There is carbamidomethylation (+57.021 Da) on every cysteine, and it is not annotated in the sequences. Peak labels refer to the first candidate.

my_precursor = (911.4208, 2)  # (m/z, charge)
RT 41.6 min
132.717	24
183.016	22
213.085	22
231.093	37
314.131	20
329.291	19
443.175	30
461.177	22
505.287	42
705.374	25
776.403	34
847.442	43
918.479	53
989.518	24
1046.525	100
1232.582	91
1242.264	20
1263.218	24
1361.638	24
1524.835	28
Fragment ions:
- y4, 505.287
- y6, 705.374
- y7, 776.403
- y8, 847.442
- y9, 918.479
- y10, 989.518
- y11, 1046.525
- y13, 1232.582
- y14, 1361.638
- b2, 231.093
- b4, 461.177
- b2-H2O, 213.085
- b3-H2O, 314.131
- b4-H2O, 443.175
Peptide: ETTEEGEGAAAAAEETKK (probable)
Mods: none
Molecular formula: C73H120N20O34
Error: -0.3 ppm
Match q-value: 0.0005
Precursor neutral mass: 1820.827 Da
Residues the ladder does not order: E1-T2, T3-E4, G6-E7, A13-E14, E15-K18

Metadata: Peptides were produced with trypsin as the protease. Instrument = Orbitrap Exploris 480; fragmentation = HCD.